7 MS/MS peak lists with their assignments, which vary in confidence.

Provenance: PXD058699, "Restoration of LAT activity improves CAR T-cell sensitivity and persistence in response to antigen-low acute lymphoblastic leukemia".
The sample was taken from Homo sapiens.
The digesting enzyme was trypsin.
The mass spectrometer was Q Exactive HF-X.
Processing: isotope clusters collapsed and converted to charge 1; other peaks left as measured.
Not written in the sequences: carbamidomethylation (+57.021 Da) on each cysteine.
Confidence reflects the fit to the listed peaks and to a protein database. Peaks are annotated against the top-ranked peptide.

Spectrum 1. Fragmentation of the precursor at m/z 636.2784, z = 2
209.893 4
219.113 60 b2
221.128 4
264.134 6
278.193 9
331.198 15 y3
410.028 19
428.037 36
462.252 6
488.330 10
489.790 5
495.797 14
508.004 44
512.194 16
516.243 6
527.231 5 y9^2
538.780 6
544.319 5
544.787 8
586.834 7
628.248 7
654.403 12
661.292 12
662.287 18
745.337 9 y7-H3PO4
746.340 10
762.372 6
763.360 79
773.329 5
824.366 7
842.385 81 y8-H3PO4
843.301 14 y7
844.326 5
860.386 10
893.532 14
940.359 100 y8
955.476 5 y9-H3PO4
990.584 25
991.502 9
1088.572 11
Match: AFLPACNS[+79.9663]PSK - 80%; or none of these - 20%

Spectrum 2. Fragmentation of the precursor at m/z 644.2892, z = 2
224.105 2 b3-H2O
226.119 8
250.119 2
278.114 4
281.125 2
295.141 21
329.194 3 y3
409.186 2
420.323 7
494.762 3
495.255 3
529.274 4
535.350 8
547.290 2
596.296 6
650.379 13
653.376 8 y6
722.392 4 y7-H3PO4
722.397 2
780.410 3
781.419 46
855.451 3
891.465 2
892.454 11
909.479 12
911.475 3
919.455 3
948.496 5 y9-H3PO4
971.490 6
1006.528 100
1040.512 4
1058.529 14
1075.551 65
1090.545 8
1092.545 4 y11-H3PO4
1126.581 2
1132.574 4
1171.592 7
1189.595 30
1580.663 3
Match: PSGPES[+79.9663]PVQGPR - 90%
Formula: C51H83N16O21P
Explained intensity: 6%

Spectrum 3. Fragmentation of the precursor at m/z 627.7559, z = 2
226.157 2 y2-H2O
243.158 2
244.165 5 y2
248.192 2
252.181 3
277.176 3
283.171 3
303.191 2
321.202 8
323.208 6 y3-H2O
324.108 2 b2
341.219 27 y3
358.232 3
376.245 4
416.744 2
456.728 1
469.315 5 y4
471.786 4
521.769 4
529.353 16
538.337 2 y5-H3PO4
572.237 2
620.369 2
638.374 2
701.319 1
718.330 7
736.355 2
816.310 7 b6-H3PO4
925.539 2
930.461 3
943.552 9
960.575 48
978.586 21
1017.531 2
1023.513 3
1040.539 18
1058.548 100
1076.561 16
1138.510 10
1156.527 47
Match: S[+79.9663]RS[+79.9663]KS[+79.9663]KPPK - 90%
Formula: C43H82N15O22P3
Explained intensity: 14%

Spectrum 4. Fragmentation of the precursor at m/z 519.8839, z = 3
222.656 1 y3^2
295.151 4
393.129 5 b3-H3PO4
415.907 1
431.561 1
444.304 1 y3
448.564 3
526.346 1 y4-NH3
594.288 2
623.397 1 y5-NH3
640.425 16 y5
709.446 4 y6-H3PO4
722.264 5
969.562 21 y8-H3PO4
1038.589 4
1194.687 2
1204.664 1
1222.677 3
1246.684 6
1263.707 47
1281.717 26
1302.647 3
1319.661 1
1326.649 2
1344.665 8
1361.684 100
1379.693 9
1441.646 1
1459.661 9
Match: S[+79.9663]RS[+79.9663]PYS[+79.9663]PVLRR - 80%; or none of these - 20%

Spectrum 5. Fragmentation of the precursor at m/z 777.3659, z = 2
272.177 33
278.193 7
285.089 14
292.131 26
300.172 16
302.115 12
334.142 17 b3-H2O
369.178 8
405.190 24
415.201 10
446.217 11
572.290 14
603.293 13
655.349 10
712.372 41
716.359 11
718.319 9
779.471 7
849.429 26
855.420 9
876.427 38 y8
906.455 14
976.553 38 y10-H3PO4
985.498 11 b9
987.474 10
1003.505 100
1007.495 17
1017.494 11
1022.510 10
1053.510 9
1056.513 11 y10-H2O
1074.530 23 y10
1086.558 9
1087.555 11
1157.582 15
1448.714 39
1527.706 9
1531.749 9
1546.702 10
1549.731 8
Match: STYQPTPPLS[+79.9663]PASK - 45%; or STYQPTPPLSPAS[+79.9663]K - 10%; or none of these - 45%

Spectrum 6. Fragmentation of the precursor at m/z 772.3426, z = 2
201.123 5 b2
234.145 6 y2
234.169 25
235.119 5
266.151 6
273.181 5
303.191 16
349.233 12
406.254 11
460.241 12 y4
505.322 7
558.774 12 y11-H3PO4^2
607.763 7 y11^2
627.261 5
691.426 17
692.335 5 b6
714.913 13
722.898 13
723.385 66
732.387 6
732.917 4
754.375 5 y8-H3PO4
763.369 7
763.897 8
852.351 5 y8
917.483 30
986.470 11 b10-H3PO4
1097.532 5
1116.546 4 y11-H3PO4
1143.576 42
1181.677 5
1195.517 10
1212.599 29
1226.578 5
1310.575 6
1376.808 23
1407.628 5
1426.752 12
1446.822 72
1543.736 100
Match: SLEPHQGPGT[+79.9663]PESK - 90%
Formula: C62H99N18O26P
Explained intensity: 11%
Specificity: one end was not made by the enzyme

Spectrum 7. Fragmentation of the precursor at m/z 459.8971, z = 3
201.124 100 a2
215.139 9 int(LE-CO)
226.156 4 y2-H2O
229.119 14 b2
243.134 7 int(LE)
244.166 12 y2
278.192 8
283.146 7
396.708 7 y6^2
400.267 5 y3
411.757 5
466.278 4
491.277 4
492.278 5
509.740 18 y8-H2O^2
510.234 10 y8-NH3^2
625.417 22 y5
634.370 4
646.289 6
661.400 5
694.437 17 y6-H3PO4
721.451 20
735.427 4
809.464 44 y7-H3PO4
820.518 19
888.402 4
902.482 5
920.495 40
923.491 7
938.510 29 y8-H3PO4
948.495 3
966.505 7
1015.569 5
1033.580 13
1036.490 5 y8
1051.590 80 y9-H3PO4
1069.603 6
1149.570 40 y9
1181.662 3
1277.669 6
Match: DLLEDS[+79.9663]PKRPK - 99%
Formula: C56H97N16O22P
Explained intensity: 69%
Specificity: one end was not made by the enzyme